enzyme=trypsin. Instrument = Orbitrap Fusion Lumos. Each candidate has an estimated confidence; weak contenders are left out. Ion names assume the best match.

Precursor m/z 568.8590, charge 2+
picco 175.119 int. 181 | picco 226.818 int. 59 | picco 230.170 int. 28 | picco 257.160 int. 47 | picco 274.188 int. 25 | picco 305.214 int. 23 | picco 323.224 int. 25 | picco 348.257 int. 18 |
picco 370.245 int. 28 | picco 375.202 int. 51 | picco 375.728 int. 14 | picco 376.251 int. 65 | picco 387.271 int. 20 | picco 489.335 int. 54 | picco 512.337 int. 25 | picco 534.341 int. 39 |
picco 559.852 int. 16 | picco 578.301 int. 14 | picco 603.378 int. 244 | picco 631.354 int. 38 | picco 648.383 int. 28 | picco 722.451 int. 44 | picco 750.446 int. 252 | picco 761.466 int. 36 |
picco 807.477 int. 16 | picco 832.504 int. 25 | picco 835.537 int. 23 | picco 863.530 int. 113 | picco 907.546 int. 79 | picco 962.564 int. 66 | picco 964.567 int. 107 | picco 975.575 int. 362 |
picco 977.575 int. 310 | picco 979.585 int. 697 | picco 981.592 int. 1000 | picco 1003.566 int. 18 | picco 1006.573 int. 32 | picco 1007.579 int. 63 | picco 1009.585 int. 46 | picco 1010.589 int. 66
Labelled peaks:
b4: 750.446
b3: 603.378
y1: 175.119
b5: 863.530
b1: 376.251
b2: 489.335
LNF internal: 375.202
y2-NH3: 257.160
a4: 722.451
y4: 534.341
y5-NH3: 631.354
y6: 761.466
y3-NH3: 370.245
y5: 648.383
y2: 274.188
a5: 835.537
cleaved tag: 305.214
y3: 387.271
a1: 348.257
parent-H2O++: 559.852
Possible peptides:
  [TMTpro]-ALNFLVR - 99%
Mods: a TMTpro tag on the N-terminus
Formula: C47[13C]7H90N12[15N]2O12
Error: -0.3 ppm
Backbone bonds with an ion: 6 of 6